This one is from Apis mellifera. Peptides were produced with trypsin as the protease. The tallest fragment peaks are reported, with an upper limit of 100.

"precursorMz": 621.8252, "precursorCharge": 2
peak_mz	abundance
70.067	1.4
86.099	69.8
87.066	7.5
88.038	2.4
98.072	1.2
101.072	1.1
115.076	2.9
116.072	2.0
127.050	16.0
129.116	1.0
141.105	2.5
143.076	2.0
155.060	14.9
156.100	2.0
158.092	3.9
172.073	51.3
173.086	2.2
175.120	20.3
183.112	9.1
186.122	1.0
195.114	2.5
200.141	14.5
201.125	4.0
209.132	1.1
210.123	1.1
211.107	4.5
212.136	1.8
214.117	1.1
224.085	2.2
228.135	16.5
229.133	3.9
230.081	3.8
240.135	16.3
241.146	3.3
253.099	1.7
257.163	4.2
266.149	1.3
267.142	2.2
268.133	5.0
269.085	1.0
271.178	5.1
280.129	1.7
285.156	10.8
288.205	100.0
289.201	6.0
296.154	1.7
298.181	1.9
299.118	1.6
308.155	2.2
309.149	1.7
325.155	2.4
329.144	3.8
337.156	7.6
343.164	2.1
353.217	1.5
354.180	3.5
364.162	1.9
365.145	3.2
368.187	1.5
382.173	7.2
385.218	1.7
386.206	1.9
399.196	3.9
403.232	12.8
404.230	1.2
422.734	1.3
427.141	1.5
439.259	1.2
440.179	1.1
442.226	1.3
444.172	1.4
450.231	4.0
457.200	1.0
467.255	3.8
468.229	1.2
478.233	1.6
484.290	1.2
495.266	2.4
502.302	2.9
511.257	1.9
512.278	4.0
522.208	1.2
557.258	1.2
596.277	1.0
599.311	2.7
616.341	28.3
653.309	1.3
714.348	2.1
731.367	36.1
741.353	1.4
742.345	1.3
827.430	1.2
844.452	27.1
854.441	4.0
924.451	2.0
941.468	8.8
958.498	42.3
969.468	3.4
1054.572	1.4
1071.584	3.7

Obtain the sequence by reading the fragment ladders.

Precursor record: m/z 621.8252 | charge 2+ | neutral mass 1241.636 Da.

y series | from C-terminus | start H2O + H+ (19.018):
y1 175.120: +156.102 = R
y2 288.205: +113.085 = L/I
y3 403.232: +115.027 = D
y4 502.302: +99.070 = V
y5 616.341: +114.039 = N
y6 731.367: +115.026 = D
y7 844.452: +113.085 = L/I
y8 958.498: +114.046 = N
y9 1071.584: +113.086 = L/I
Difference between MH+ and the last y ion: 171.06 = possibly G + N (order not shown)

Reading the b ions from the N-terminus, with a proton (1.007) as the start:
b2 172.073: +171.066 = possibly G + N (order not shown)
b3 285.156: +113.083 = L/I
b4 399.196: +114.040 = N
b5 512.278: +113.082 = L/I
b7 741.353: +229.075 = possibly D + N (order not shown)

From these steps alone: (171.066 Da)LNLDNVDLR. L is written for L/I.

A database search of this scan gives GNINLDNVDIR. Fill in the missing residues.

171.066: GN, 171.064 by calculation
Whole peptide: calculated 1241.636 Da, measured 1241.636.

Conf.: 0.99
Annotated peaks:
288.205,y2
86.099,L/I immonium
172.073,b2
958.498,y8
731.367,y6
616.341,y5
844.452,y7
175.120,y1
228.135,internal-NI
200.141,internal-NI-CO
403.232,y3
285.156,b3
941.468,y8-NH3
382.173,b4-NH3
271.178,y2-NH3
268.133,b3-NH3
257.163,a3
512.278,b5
399.196,b4
158.092,y1-NH3
230.081,internal-DN
329.144,internal-DNV
1071.584,y9
502.302,y4
599.311,y5-NH3
495.266,b5-NH3
88.038,D immonium
267.142,b3-H2O
714.348,y6-NH3
343.164,internal-NLD
386.206,y3-NH3
385.218,y3-H2O
444.172,internal-DNVD
1054.572,y9-NH3
741.353,b7
422.734,y7 2+
742.345,b7 M+1
442.226,internal-LDNV
404.230,y3 M+1
484.290,y4-H2O
827.430,y7-NH3
214.117,internal-NV
129.116,R immonium
186.122,internal-NV-CO
457.200,internal-NLDN